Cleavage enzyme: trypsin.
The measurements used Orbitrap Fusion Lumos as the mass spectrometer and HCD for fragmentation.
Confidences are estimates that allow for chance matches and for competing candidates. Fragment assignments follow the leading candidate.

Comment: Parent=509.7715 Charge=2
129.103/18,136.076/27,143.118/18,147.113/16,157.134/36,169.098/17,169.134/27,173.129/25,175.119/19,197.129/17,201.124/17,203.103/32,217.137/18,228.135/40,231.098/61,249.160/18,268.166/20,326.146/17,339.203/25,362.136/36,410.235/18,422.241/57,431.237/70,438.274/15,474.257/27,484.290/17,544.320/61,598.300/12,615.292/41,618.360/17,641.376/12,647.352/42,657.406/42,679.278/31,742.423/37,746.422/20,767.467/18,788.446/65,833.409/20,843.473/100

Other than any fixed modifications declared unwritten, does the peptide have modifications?
No, none.

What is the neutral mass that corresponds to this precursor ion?
Applying (m/z − 1.00728) × 2 yields 1017.528 Da.

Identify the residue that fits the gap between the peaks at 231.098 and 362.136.
The residue matching the gap of 131.038 is methionine (M), residue mass 131.040.

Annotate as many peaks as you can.
| m/z | ion |
|---|---|
| 175.119 | y1 |
| 431.237 | y5 |
| 544.320 | y6 |
| 657.406 | y7 |
| 788.446 | y8 |
| 231.098 | b2 |
| 362.136 | b3 |
| 203.103 | a2 |

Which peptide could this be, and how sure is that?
{"TEMLIGAAGR": "99%"}
Likely interfering peptide: GGQTVAGIPVYHTVK/3 at m/z 509.62, with y1 147.113, y4 484.290, y5 647.352, y6 746.422, y7 843.473